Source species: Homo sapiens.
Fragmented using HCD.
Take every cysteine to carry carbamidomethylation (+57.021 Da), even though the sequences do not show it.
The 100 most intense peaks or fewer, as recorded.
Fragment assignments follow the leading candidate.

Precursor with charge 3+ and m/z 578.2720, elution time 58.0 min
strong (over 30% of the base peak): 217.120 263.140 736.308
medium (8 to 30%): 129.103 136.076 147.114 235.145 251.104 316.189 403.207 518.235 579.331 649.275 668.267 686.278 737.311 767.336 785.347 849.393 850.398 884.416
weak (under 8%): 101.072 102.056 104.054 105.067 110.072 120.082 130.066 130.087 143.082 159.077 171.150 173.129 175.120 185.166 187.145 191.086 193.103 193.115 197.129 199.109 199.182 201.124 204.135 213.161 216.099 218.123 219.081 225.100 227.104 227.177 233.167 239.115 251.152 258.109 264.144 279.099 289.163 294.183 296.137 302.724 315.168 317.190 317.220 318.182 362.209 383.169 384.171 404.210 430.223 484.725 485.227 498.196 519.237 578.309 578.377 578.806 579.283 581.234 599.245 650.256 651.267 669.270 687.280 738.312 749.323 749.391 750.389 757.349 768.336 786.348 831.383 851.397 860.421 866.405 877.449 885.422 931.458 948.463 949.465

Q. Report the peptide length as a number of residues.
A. The peptide is 16 residues long.

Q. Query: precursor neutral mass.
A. The neutral mass is 1731.794 Da, from (m/z − 1.00728) × 3.

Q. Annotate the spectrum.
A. y1 +R at 175.12, y2 +N at 289.16, y3 +N at 403.21, y4 +D at 518.24, y5 +M at 649.28, y6 +S at 736.31, y7 +L at 849.39, y8 +V at 948.46, b2 +SH at 225.10, b3 +A at 296.14, b4 +S at 383.17, b5 +D at 498.20, b6 +T at 599.25, b7 +S at 686.28, b8 +V at 785.35, b9 +V at 884.42, y7-H2O at 831.38, b6-H2O at 581.23, b7-H2O at 668.27, b8-H2O at 767.34, b8-H2O²⁺ at 384.17, b9-H2O at 866.41, a8 at 757.35, AS internal at 159.08, LS-CO internal at 173.13, VL-CO internal at 185.17, SM-CO internal at 191.09, LS internal at 201.12, VL internal at 213.16, SM internal at 219.08, M immonium at 104.05, H immonium at 110.07, y3 iso1 at 404.21, y4 iso1 at 519.24, b7-H2O iso1 at 669.27, b7 iso1 at 687.28, y6 iso1 at 737.31, y6 iso2 at 738.31, b8-H2O iso1 at 768.34, b8 iso1 at 786.35, y7 iso1 at 850.40, y7 iso2 at 851.40, b9 iso1 at 885.42, y8 iso1 at 949.47

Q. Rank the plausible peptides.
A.
- SHASDTSVVLSMDNNR, probability 0.99

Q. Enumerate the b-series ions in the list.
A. b2, b3, b4, b5, b6, b7, b8 and b9.

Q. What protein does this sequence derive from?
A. Keratin, type II cytoskeletal 2 oral (KRT76, Q01546), residues 331 to 346.

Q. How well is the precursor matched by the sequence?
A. Expected m/z 578.2688; deviation +5.5 ppm.